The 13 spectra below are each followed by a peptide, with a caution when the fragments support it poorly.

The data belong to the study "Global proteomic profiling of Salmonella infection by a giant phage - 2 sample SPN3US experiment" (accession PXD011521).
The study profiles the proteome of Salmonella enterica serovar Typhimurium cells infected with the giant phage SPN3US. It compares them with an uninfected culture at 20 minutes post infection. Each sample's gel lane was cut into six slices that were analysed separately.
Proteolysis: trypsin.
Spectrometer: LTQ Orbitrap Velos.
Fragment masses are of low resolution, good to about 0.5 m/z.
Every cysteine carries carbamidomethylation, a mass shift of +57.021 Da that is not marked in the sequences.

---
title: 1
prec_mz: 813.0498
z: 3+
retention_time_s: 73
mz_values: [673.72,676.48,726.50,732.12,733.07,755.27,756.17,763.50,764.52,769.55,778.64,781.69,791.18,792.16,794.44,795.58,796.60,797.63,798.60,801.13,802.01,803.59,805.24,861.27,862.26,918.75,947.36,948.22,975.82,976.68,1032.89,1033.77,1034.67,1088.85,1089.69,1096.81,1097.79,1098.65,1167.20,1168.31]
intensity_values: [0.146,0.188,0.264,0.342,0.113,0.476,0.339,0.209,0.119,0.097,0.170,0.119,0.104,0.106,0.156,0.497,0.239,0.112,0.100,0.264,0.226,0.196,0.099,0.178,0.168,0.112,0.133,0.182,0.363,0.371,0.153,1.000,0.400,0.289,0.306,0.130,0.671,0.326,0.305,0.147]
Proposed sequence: NEQDGGDLVYFQ(deam)GHISPGIYAR
Match probability: 0.85
Not ruled out: anything else (0.15)
Ion assignments: 673.72 y12^2; 676.48 y6; 732.12 y20^3; 755.27 y13^2; 763.50 y7; 764.52 y7 13C; 781.69 b14^2; 805.24 y14^2; 947.36 y17^2; 975.82 y18^2; 1033.77 y19^2; 1096.81 b20^2; 1097.79 y20^2

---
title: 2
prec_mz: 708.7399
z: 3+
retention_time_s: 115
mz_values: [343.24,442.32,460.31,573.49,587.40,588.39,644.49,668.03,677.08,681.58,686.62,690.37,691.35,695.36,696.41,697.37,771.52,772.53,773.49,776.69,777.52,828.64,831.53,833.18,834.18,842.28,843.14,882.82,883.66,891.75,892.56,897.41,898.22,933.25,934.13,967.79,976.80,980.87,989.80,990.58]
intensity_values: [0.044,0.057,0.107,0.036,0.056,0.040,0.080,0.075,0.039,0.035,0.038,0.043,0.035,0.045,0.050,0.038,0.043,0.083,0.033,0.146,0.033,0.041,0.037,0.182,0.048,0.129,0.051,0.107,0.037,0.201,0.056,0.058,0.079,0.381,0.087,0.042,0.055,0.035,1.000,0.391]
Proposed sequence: TAGVLGPVVGVMGTLQALEAIK
Match probability: 0.65
Not ruled out: TAGIVGPVVGVMGTLQALEAIK (0.25)
Different peptides fit this precursor.
Ion assignments for the leading candidate: 460.31 y4; 573.49 y5; 644.49 y6; 677.08 b15^2; 695.36 b8; 772.53 y7; 773.49 y7 13C; 776.69 b17^2; 833.18 b18^2 or y17-18^2; 842.28 y17^2; 933.25 b20^2; 976.80 y20^2; 989.80 b21^2

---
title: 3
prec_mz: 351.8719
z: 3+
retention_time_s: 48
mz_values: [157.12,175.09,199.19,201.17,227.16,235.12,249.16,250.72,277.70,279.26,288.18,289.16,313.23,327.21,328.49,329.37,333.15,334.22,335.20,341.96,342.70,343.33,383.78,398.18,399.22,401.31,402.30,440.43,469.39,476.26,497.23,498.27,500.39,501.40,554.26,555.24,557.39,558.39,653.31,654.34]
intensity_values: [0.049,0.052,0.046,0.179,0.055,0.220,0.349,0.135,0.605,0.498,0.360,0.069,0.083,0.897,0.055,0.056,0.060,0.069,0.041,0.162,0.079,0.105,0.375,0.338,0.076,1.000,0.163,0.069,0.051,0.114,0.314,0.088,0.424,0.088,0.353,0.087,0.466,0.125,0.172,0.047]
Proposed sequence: (+26)-AGENVGVLLR
Match probability: 0.80
Not ruled out: anything else (0.20)
Ion assignments: 157.12 y1-18; 175.09 y1; 201.17 y3^2; 249.16 b5^2; 250.72 y4^2; 277.70 b6^2; 279.26 y5^2; 288.18 y2; 327.21 b7^2; 383.78 b8^2; 398.18 b4; 399.22 b4 13C; 401.31 y3; 402.30 y3 13C; 440.43 b9^2; 497.23 b5; 498.27 b5 13C; 500.39 y4; 501.40 y4 13C; 554.26 b6; 555.24 b6 13C; 557.39 y5; 558.39 y5 13C; 653.31 b7; 654.34 b7 13C

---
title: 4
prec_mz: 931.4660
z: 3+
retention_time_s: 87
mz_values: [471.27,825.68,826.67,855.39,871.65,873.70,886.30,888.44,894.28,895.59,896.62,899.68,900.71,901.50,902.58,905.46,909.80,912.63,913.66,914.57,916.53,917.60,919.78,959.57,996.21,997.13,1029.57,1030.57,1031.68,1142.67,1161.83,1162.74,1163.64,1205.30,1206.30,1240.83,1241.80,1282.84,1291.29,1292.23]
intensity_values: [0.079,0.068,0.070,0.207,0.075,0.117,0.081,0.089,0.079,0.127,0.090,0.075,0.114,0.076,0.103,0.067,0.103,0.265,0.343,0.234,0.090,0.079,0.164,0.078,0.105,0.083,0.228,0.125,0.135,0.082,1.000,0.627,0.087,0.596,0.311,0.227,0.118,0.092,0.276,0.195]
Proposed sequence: PNTASPYASYLQYGHIANIDDIIAGK
Match probability: 0.90
Ion assignments: 471.27 b5; 873.70 b16-18^2; 996.21 y18^2; 1029.57 y10; 1030.57 y10 13C; 1031.68 b19^2 or y19^2; 1142.67 y11; 1161.83 y21^2; 1205.30 y22^2; 1240.83 y23^2; 1291.29 y24^2

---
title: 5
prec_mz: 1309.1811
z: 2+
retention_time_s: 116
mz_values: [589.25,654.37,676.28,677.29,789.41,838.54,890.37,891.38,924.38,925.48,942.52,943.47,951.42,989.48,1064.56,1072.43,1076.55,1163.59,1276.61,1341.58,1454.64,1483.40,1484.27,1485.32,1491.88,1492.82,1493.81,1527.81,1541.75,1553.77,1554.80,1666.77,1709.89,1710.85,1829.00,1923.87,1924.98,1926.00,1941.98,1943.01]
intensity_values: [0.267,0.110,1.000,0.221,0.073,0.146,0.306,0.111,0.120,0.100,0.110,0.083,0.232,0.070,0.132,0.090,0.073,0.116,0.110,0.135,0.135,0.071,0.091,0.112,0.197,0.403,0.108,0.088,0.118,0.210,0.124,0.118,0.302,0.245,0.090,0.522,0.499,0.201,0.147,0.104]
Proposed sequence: (+26)-LGVENDIALLNYLSSVTLSPTDKE
Match probability: 0.90
Ion assignments: 589.25 y5; 654.37 b6; 676.28 y6; 677.29 y6 13C; 789.41 y7; 838.54 b8; 890.37 y8; 891.38 y8 13C; 951.42 b9; 989.48 y9; 1064.56 b10; 1076.55 y10; 1163.59 y11; 1276.61 y12; 1341.58 b12; 1454.64 b13; 1541.75 b14; 1553.77 y14; 1554.80 y14 13C; 1666.77 y15; 1709.89 b16-18; 1829.00 b17; 1941.98 b18; 1943.01 b18 13C

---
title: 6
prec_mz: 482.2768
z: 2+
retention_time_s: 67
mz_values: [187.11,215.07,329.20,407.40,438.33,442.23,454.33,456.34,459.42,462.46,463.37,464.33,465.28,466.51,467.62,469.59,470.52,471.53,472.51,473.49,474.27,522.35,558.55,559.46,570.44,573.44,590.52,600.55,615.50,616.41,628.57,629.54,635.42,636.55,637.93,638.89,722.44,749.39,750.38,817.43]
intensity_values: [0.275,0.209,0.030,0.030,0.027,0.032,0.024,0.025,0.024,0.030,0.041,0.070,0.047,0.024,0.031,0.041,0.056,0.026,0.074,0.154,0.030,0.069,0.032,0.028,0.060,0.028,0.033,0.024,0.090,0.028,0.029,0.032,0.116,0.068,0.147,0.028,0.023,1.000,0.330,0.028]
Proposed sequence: TLNLN(deam)FIK
Match probability: 0.98
Ion assignments: 187.11 a2; 215.07 b2; 329.20 b3; 407.40 y3; 442.23 b4; 473.49 precursor-18^2; 522.35 y4; 635.42 y5; 749.39 y6; 750.38 y6 13C; 817.43 b7

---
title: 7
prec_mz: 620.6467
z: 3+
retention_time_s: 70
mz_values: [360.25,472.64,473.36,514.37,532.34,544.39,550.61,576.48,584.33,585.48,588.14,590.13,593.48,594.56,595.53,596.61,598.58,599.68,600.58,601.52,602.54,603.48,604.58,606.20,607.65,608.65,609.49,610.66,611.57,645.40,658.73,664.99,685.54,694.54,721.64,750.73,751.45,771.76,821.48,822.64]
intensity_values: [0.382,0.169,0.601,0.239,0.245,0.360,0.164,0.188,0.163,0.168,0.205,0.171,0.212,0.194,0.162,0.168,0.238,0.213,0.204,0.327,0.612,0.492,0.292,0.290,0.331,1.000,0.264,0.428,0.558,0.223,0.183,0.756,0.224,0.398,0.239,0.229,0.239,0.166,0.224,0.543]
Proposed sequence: DTTTIIDGVGE(me)EAAIQGR
Match probability: 0.40
Not ruled out: DTTTIIDGVGEE(me)AAIQGR (0.40); anything else (0.20)
Localization is not certain.
Ion assignments for the leading candidate: 360.25 y3; 473.36 y4; 532.34 b5; 544.39 y5; 608.65 y12^2; 645.40 b6; 664.99 y13^2; 685.54 b14-18^2; 694.54 b14^2; 721.64 y14^2; 822.64 y16^2

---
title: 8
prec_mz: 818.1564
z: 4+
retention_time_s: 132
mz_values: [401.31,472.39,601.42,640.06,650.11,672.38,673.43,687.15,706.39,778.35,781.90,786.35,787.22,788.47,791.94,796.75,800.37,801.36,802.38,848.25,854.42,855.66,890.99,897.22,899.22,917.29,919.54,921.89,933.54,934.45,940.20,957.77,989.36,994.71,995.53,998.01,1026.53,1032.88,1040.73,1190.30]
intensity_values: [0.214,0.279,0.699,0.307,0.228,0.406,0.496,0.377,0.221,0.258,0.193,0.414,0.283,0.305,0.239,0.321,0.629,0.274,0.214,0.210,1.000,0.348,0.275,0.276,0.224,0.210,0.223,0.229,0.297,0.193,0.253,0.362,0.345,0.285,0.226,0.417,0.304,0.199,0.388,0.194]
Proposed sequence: AGM(ox)VQGLLQEFSLSSQEGVALM(diox)CLAEALLR
Match probability: 0.40
Not ruled out: anything else (0.60)
Ion assignments: 401.31 y3; 472.39 y4; 601.42 y5; 672.38 y6; 673.43 b7; 786.35 b8; 897.22 y16^2; 940.20 b18^2; 989.36 b19^2; 1026.53 b10-17; 1040.73 y19^2

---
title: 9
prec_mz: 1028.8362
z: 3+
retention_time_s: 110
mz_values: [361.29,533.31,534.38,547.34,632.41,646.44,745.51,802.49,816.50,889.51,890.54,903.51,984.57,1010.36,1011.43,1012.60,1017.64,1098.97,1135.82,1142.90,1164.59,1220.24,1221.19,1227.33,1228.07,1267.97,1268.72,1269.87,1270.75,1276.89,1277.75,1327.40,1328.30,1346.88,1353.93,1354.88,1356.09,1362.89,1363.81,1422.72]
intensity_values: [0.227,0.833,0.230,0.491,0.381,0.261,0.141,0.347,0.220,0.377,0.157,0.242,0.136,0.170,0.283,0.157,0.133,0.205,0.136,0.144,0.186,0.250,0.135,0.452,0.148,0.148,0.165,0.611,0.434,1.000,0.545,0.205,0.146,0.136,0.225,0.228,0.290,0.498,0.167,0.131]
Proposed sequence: HEIISEAEAEVAE(me)IQEQFQSGLVTAGER
Match probability: 0.10
Not ruled out: HEIISE(me)AEAEVAEIQEQFQSGLVTAGER (0.05); HE(me)IISEAEAEVAEIQEQFQSGLVTAGER (0.05); HEIISEAE(me)AEVAEIQEQFQSGLVTAGER (0.05); anything else (0.75)
Localization is not certain.
Ion assignments for the leading candidate: 361.29 y3; 533.31 y5; 534.38 y5 13C; 632.41 y6; 745.51 y7; 802.49 y8; 889.51 y9; 890.54 y9 13C; 903.51 y16^2; 1017.64 y10; 1098.97 b19^2; 1164.59 y11; 1227.33 b22^2; 1276.89 b23^2; 1327.40 b24^2; 1362.89 b25^2; 1422.72 b13

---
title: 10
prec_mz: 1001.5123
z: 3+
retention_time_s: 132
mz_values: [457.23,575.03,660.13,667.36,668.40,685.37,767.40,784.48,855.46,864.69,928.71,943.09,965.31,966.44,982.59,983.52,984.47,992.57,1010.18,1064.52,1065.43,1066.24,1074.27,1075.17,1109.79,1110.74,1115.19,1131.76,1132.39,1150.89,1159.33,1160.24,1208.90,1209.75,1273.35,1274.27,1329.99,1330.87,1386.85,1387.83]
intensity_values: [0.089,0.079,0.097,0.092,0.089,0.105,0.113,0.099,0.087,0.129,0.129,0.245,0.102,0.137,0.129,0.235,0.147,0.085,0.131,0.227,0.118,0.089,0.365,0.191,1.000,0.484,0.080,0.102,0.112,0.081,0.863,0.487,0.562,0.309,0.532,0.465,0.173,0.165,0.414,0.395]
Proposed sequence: TQNLEVVAQYQFDFGLRPAISYVQSK picked at isotope +1
Match probability: 0.70
Not ruled out: TQNLEVVAQ(deam)YQFDFGLRPAISYVQSK (0.10); TQNLEVVAQYQ(deam)FDFGLRPAISYVQSK (0.05)
Ion assignments for the leading candidate: 457.23 b4; 575.03 y10^2; 660.13 y12^2; 667.36 b6-18; 685.37 b6; 767.40 b7-17 or y20-18^3; 784.48 b7; 855.46 b8; 864.69 y15^2; 928.71 y16^2; 966.44 b9-17; 983.52 b9; 984.47 b9 13C; 992.57 y9; 1010.18 y17^2; 1074.27 y18^2; 1109.79 y19^2; 1159.33 y20^2; 1208.90 y21^2; 1273.35 y22^2; 1329.99 y23^2; 1386.85 y24^2

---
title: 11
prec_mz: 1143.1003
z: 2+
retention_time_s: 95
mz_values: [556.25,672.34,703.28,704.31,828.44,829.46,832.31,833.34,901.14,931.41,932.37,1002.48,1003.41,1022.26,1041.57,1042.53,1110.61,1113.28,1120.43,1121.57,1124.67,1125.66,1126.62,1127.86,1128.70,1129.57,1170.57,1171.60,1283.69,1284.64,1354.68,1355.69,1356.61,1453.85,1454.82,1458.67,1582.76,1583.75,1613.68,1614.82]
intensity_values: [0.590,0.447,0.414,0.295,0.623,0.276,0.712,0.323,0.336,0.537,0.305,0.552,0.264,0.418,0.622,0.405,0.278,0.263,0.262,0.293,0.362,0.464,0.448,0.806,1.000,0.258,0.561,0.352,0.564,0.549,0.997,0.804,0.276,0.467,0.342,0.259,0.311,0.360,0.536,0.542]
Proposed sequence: (+26)-SELEAFEVALENVRPTVEVK
Match probability: 0.90
Ion assignments: 556.25 b5; 672.34 y6; 703.28 b6; 828.44 y7; 829.46 y7 13C; 832.31 b7; 833.34 b7 13C; 901.14 y16^2; 931.41 b8; 932.37 b8 13C; 1002.48 b9; 1003.41 b9 13C; 1022.26 y18^2; 1041.57 y9; 1042.53 y9 13C; 1170.57 y10; 1171.60 y10 13C; 1283.69 y11; 1284.64 y11 13C; 1354.68 y12; 1355.69 y12 13C; 1453.85 y13; 1454.82 y13 13C; 1582.76 y14; 1583.75 y14 13C; 1613.68 b14; 1614.82 b14 13C

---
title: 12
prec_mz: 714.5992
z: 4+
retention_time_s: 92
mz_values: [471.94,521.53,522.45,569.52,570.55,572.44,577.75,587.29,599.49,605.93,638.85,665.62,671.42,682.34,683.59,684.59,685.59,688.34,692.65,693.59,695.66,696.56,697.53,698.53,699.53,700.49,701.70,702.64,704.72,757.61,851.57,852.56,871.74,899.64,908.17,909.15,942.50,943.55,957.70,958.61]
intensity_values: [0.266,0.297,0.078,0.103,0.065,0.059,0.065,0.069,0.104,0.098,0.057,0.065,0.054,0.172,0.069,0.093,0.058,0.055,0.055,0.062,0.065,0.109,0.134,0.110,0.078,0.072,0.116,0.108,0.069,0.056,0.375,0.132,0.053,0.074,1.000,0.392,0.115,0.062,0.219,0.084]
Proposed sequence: (ac)-LGAMATINQVIDQETAQLVAEEM(ox)GHK
Match probability: 0.25
Not ruled out: (ac)-LGAMATINQVIDQETAQLVAEEMGH(ox)K (0.05); anything else (0.70)
Localization is not certain.
Ion assignments for the leading candidate: 471.94 b9^2; 521.53 b10^2; 587.29 b6; 682.34 b7-18; 851.57 y15^2; 908.17 y16^2; 942.50 b9; 943.55 b9 13C; 957.70 y17^2

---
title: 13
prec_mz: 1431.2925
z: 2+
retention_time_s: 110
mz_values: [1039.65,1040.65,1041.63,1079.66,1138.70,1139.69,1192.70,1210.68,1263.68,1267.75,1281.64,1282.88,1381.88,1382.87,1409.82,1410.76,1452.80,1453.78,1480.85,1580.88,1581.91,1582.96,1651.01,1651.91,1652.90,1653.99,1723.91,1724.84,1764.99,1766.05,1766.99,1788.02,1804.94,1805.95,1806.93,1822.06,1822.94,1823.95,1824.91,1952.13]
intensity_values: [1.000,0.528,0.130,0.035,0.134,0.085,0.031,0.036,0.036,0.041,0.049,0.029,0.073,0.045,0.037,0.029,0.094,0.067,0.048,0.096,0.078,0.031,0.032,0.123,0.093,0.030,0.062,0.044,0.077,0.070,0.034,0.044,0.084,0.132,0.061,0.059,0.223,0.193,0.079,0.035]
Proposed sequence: AQILQQAGTSVLAQANQ(deam)VPQNVLSLLR
Match probability: 0.80
Not ruled out: AQILQQAGTSVLAQAN(deam)QVPQNVLSLLR (0.10)
Localization is not certain.
Ion assignments for the leading candidate: 1039.65 y9; 1040.65 y9 13C; 1079.66 b11-18; 1138.70 y10; 1139.69 y10 13C; 1192.70 b12-18; 1210.68 b12; 1263.68 b13-18; 1267.75 y11; 1281.64 b13; 1381.88 y12; 1382.87 y12 13C; 1409.82 b14; 1410.76 b14 13C; 1452.80 y13; 1453.78 y13 13C; 1480.85 b15; 1580.88 y14; 1581.91 y14 13C; 1651.91 y15; 1652.90 y15 13C; 1723.91 b17; 1724.84 b17 13C; 1764.99 y16; 1766.05 y16 13C; 1804.94 b18-18; 1805.95 b18-17; 1806.93 b18-17 13C; 1822.94 b18; 1823.95 b18 13C